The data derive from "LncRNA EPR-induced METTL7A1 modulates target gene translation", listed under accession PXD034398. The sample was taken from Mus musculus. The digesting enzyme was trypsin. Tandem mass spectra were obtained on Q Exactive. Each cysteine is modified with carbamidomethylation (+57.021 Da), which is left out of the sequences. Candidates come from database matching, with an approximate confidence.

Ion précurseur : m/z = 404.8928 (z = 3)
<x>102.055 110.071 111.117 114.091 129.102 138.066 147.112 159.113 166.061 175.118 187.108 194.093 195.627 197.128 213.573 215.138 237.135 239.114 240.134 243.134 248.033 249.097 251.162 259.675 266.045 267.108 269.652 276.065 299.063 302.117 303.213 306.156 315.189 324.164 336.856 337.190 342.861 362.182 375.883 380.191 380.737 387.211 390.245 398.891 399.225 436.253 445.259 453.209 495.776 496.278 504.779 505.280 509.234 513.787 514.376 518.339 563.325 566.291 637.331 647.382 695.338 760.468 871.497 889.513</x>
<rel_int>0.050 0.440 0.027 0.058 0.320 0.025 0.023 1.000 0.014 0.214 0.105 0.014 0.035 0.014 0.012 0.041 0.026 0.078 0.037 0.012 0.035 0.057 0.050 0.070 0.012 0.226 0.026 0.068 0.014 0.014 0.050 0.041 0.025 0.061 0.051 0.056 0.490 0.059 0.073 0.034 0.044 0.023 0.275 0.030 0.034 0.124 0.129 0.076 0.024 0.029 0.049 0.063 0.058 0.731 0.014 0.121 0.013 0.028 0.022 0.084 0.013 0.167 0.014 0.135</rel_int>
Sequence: SVHELEKSKR
Conf.: 0.99
Other possibilities: nothing close
Modifications: none
Elemental formula: C51H89N17O17
Mass error: -4.7 ppm
Matched intensity: 85%
Cleavages seen: 9 of 9
Protein match: Myosin-9 (Myh9, Q8VDD5)
Position in protein: 1519-1528
Order not fixed by the main ion series: none
Annotation: Imm-E (102.055); Imm-H (110.071); a2 (159.113); y1 (175.118); b2 (187.108); y3++ (195.627); int(EL-CO) (215.138); int(VH) (237.135); int(HE-CO) (239.114); int(EL) (243.134); int(HE-H2O) (249.097); y4-NH3++ (251.162); y4++ (259.675); int(HE) (267.108); y2 (303.213); b3-H2O (306.156); y5-H2O++ (315.189); b3 (324.164); y8+++ (342.861); int(HEL-H2O) (362.182); y9+++ (375.883); int(HEL) (380.191); y6++ (380.737); y3 (390.245); precursor-H2O+++ (398.891); precursor-H2O+++ isotope (399.225); y7-H2O++ (436.253); y7++ (445.259); b4 (453.209); y8-H2O++ (504.779); y8-NH3++ (505.280); int(HELE) (509.234); y8++ (513.787); y4 (518.339); y9++ (563.325); b5 (566.291); y5 (647.382); b6 (695.338); y6 (760.468); y7-H2O (871.497); y7 (889.513)